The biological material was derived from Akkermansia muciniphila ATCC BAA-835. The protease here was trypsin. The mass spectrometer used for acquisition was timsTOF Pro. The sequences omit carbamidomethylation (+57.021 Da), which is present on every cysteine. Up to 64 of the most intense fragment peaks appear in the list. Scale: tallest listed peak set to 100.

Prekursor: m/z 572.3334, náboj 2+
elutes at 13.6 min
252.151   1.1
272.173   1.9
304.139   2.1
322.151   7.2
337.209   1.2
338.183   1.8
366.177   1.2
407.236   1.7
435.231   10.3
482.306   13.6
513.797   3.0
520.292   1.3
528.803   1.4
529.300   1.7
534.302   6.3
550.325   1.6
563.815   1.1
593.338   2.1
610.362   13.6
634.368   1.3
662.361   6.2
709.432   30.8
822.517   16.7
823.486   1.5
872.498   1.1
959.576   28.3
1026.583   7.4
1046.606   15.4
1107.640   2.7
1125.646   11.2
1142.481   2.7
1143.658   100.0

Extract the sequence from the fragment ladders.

Precursor record: m/z 572.3334 | charge 2+ | neutral mass 1142.652 Da.

We read the y series from the C-terminus, starting from water plus a proton (19.018):
y2 272.173: +253.155 = a gap (could be P + R, in either order)
y4 482.306: +210.133 = a gap (could be L/I + P, in either order)
y5 610.362: +128.056 = Q
y6 709.432: +99.070 = V
y7 822.517: +113.085 = L/I
y8 959.576: +137.059 = H
y9 1046.606: +87.030 = S
The whole peptide (MH+) lies 97.05 above the last y ion, matching P

From the N-terminus, the b series, with one proton (1.007) as its origin:
b 322.151: +321.144 = a gap, not read here
b 435.231: +113.080 = L/I
b 534.302: +99.071 = V
b 662.361: +128.059 = Q
b 872.498: +210.137 = a gap (could be L/I + P, in either order)
Going from the last b ion to the whole peptide (MH+ minus water): 253.15 = a gap (could be P + R, in either order)

These singly charged ions give only part of the sequence: PSHLVQ{210.137}{253.155}. Any L could be I.

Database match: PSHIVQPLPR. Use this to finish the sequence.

PL weighs 210.137, for the gap of 210.137.
PR weighs 253.154, for the gap of 253.155.
Whole peptide: calculated 1142.656 Da, measured 1142.652.

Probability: 99%
Assigned peaks: 272.17 y2 +PR | 482.31 y4 +PL | 610.36 y5 +Q | 709.43 y6 +V | 822.52 y7 +I | 959.58 y8 +H | 1046.61 y9 +S | 322.15 b3 +PSH | 435.23 b4 +I | 534.30 b5 +V | 662.36 b6 +Q | 872.50 b8 +PL | 593.34 y5-NH3 | 304.14 b3-H2O | 407.24 a4 | 634.37 a6 | 563.82 precursor-NH3^2 | 1143.66 precursor | 338.18 int. SHI